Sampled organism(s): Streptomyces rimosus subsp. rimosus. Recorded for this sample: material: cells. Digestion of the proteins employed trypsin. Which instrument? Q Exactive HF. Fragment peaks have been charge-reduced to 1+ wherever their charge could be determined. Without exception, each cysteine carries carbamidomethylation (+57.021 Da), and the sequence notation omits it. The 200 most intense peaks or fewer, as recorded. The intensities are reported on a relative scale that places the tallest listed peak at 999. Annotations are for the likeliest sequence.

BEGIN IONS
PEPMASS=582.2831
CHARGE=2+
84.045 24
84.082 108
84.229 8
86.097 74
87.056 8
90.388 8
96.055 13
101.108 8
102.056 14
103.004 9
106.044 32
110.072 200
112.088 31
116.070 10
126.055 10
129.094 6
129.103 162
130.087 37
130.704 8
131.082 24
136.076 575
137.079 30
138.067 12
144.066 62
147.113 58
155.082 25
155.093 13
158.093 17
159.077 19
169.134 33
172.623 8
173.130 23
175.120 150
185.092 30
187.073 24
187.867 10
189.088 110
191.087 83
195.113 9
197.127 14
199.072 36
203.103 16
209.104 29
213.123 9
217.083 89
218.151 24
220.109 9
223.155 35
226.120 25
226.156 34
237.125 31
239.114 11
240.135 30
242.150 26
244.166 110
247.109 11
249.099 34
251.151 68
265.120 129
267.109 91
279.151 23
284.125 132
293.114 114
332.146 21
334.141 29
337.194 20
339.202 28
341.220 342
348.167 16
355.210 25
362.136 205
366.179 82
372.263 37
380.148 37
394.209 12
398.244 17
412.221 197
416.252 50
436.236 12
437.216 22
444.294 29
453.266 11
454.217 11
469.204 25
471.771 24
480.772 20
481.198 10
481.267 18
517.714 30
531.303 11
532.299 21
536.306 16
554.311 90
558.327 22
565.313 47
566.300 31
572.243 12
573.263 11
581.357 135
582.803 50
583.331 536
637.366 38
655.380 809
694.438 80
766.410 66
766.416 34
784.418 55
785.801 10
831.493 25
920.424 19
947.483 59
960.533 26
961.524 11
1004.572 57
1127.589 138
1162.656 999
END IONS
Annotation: 84.045 E-H2O immonium, 84.082 K-NH3 immonium, 101.108 K immonium, 102.056 E immonium, 129.103 y1-H2O, 130.087 y1-NH3, 136.076 Y immonium, 137.079 Y immonium isotope, 147.113 y1, 189.088 a2, 199.072 b2-H2O, 217.083 b2, 226.156 y2-H2O, 244.166 y2, 284.125 EPG internal, 362.136 b3-H2O, 372.263 y3, 380.148 b3, 412.221 PGEK internal, 558.327 y5, 637.366 y6-H2O, 655.380 y6, 766.410 y7-H2O, 784.418 y7, 947.483 y8
Ranked matches: {"DTYEPGEKPK": 0.99}
Chemical formula: C51H78N12O19
Theoretical neutral mass: 1162.5506 Da
Mass error: +0.9 ppm
Explained intensity: 38%
Bond coverage: 7 of 9
Source protein: DUF4232 domain-containing protein (SRIMR7_17040, A0ABY3Z0N2)
Species: Streptomyces rimosus
Observed mass: 1162.552 Da